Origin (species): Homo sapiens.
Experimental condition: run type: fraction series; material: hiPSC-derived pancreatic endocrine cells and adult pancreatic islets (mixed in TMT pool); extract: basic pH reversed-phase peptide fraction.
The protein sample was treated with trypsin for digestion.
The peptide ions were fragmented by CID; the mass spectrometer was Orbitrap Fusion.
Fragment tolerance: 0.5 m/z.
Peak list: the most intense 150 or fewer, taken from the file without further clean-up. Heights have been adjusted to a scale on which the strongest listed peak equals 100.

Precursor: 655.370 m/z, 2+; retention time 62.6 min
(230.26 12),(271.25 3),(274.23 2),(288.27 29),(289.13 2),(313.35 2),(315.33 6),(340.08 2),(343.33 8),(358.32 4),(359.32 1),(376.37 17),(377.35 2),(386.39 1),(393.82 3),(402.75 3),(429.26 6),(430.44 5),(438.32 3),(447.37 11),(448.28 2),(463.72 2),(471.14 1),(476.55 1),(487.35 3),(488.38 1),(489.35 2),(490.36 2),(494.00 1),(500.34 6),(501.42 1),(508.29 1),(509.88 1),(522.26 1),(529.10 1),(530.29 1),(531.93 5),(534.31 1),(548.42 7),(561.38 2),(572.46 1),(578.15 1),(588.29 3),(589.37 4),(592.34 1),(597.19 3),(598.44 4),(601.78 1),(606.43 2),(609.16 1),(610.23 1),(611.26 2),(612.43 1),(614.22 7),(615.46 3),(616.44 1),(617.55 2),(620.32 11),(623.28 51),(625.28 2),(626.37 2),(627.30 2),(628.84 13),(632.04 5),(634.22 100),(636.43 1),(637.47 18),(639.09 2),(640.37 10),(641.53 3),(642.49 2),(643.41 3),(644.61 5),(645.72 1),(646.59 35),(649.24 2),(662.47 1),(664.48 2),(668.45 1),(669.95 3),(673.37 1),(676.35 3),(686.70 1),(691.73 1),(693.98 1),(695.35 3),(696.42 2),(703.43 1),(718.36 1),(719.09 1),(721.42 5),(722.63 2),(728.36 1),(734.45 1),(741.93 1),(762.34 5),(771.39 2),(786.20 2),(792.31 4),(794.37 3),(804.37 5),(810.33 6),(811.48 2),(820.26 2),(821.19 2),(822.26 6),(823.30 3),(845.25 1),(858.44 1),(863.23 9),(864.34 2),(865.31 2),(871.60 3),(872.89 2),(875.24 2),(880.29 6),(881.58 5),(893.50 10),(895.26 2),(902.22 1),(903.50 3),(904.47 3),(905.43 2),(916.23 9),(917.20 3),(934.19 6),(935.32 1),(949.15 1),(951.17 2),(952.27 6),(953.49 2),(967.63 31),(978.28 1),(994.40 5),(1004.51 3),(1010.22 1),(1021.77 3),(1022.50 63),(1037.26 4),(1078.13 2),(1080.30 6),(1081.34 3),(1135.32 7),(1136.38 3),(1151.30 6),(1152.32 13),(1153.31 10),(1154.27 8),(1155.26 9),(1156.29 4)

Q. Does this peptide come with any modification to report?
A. Yes. Modification entry: a TMT 6/10/11-plex tag on the N-terminus.

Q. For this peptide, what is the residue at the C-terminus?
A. The residue is arginine (R).

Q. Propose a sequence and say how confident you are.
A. (tmt)-ISGFSTAEIR, 0.99

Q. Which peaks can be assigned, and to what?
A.
  288.27 y2 +IR
  589.37 y5 +TAE
  676.35 y6 +S
  967.63 y9 +SGF
  343.33 b1 +(tmt)-I
  487.35 b3 +SG
  634.22 b4 +F
  721.42 b5 +S
  893.50 b7 +TA
  1022.50 b8 +E
  804.37 b6-H2O
  1004.51 b8-H2O
  315.33 a1
  606.43 a4
  646.59 p-H2O++

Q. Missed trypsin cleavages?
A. Zero missed sites.

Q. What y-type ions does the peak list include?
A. y2, y5, y6 and y9.

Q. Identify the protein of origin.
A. Intraflagellar transport protein 81 homolog (IFT81, Q8WYA0), residues 163 to 172.